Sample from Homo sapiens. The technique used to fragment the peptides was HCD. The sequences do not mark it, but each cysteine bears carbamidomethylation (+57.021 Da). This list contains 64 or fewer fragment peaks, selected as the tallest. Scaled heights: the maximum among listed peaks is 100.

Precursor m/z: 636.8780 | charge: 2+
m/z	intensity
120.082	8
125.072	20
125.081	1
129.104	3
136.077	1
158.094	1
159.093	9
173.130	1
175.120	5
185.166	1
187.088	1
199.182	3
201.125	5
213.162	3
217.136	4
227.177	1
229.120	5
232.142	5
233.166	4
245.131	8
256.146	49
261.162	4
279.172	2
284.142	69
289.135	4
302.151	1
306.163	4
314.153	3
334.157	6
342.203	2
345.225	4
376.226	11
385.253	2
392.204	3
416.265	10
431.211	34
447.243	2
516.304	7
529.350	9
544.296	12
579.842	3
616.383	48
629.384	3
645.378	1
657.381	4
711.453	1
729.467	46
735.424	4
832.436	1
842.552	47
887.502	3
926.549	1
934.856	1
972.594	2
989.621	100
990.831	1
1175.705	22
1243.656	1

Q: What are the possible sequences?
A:
1. PWFLLSLALGR - 0.99

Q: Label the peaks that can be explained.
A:
| m/z | ion |
|---|---|
| 175.120 | y1 |
| 232.142 | y2 |
| 345.225 | y3 |
| 416.265 | y4 |
| 529.350 | y5 |
| 616.383 | y6 |
| 729.467 | y7 |
| 842.552 | y8 |
| 989.621 | y9 |
| 1175.705 | y10 |
| 284.142 | b2 |
| 431.211 | b3 |
| 544.296 | b4 |
| 657.381 | b5 |
| 158.094 | y1-17 |
| 711.453 | y7-18 |
| 972.594 | y9-17 |
| 579.842 | y10-17^2 |
| 256.146 | a2 |
| 516.304 | a4 |
| 629.384 | a5 |
| 173.130 | internal LS-28 |
| 199.182 | internal LL-28 |
| 201.125 | internal LS |
| 227.177 | internal LL |
| 233.166 | internal FL-28 |
| 261.162 | internal FL |
| 306.163 | internal WF-28 |
| 334.157 | internal WF |
| 447.243 | internal WFL |
| 120.082 | imm. F |
| 159.093 | imm. W |

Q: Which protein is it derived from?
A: Interleukin-17 receptor C (IL17RC, Q8NAC3), residues 4 to 14.

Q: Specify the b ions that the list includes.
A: b2, b3, b4 and b5.

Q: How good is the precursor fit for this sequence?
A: From the calculated m/z, 636.8768, an error of +1.9 ppm follows.

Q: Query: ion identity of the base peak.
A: At m/z 989.621 the ion is y9, which denotes the last 9 residues (FLLSLALGR), charge 1+.